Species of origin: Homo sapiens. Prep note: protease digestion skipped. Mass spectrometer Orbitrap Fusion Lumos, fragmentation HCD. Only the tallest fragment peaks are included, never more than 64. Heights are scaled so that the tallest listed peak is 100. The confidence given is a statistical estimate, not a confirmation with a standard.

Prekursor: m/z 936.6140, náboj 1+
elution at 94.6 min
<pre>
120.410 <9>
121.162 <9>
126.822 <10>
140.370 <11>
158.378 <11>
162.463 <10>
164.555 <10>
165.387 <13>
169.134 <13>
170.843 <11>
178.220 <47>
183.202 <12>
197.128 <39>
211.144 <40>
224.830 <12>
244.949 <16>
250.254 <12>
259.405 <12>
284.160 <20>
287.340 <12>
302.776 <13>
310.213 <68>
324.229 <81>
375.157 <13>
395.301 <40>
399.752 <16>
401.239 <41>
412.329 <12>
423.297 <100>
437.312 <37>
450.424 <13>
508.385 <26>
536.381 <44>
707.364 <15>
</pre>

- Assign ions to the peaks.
  169.134 a2, 197.128 b2, 284.160 int(PVS), 310.213 b3, 324.229 int(PLI), 395.301 a4, 401.239 y4, 423.297 b4, 437.312 int(PLII), 508.385 a5, 536.381 b5

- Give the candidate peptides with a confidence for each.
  {"VPLIIPVSV": 0.99}

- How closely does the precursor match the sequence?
  The calculated m/z is 936.6128, so the error is +1.2 ppm.

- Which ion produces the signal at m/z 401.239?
  The identity of the m/z 401.239 peak is y4: the last 4 residues (PVSV), charge 1+.

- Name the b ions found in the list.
  b2, b3, b4 and b5.